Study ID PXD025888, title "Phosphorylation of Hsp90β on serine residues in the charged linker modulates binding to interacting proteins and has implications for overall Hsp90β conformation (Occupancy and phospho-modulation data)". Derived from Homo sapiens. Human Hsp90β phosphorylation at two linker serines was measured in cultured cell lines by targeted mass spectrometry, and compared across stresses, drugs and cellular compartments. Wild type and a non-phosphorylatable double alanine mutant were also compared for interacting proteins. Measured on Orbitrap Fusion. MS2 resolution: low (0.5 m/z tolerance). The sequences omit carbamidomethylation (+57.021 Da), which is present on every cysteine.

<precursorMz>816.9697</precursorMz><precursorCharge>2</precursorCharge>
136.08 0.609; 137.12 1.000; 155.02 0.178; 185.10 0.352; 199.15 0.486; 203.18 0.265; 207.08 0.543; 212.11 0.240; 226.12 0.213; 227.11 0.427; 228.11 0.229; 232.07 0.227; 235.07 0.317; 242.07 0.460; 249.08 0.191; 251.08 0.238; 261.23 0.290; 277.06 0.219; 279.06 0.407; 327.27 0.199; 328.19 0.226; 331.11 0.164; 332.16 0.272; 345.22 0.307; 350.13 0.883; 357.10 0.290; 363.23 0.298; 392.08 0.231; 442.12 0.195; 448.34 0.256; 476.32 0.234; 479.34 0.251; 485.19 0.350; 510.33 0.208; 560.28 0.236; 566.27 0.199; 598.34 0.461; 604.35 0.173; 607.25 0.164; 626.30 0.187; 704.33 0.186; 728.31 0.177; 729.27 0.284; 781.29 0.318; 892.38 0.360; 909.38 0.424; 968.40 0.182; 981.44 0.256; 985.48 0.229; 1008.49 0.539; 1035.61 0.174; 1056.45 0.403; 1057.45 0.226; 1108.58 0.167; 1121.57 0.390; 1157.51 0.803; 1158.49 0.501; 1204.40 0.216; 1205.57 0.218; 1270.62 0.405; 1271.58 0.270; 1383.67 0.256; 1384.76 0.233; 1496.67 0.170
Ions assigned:
155.02  y1
242.07  y2
357.10  y3
485.19  y4
598.34  y5
729.27  y6
985.48  y8
1056.45  y9
1157.51  y10
1270.62  y11
1383.67  y12
1496.67  y13
363.23  b3
476.32  b4
1035.61  b9
137.12  y1-18
968.40  y8-17
232.07  b2-18
345.22  b3-18
560.28  b5-17
448.34  a4
1057.45  y9 iso1
1158.49  y10 iso1
1271.58  y11 iso1
1384.76  y12 iso1
Candidate: K(+8)LLLTAQQMLQDSK(+8) 99%
Elemental formula: C58[13C]12H125N15[15N]4O22S | Theoretical neutral mass: 1631.9251 Da | Mass error: -0.2 ppm | Matched intensity: 42% | Source protein: Serine/threonine-protein kinase N1 (PKN1, Q16512) | Position in protein: 161-174 | Protein's organism: Homo sapiens | Residues the ladder does not order: none